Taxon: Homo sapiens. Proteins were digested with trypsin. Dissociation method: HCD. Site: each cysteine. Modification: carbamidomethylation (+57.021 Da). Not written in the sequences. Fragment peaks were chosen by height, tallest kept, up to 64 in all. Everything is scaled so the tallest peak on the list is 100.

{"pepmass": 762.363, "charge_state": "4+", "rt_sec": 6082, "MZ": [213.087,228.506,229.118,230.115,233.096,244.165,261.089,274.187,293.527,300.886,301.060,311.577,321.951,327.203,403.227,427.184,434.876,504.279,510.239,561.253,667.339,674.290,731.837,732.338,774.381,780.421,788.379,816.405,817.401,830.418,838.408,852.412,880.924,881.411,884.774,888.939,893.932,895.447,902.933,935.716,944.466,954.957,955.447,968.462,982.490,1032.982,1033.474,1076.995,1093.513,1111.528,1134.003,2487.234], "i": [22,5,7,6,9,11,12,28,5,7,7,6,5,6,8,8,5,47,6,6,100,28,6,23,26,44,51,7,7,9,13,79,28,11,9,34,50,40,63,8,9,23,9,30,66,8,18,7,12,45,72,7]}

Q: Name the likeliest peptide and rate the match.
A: SREWDMEALRSTLQTMESDIYTEVR 99%

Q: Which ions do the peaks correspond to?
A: int(DI) at 229.12, int(QT) at 230.12, int(TM) at 233.10, int(ME) at 261.09, y(2) at 274.19, y(3) at 403.23, y(4) at 504.28, y(5) at 667.34, b(5) at 674.29, b(12)^2 at 731.84, y(6) at 780.42, b(13)^2 at 788.38, b(14)^2 at 852.41, b(15)-18^2 at 893.93, y(7) at 895.45, b(15)^2 at 902.93, b(16)^2 at 968.46, y(8) at 982.49, b(17)^2 at 1032.98, b(17)^2 M+1 at 1033.47, y(9)-18 at 1093.51, y(9) at 1111.53, b(19)^2 at 1134.00

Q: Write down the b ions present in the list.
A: b5, b12, b13, b14, b15, b16, b17 and b19.

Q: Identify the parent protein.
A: Cytoskeleton-associated protein 4 (CKAP4, Q07065), residues 302 to 326.

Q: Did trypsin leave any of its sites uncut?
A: It contains 2, located after R2 and R10.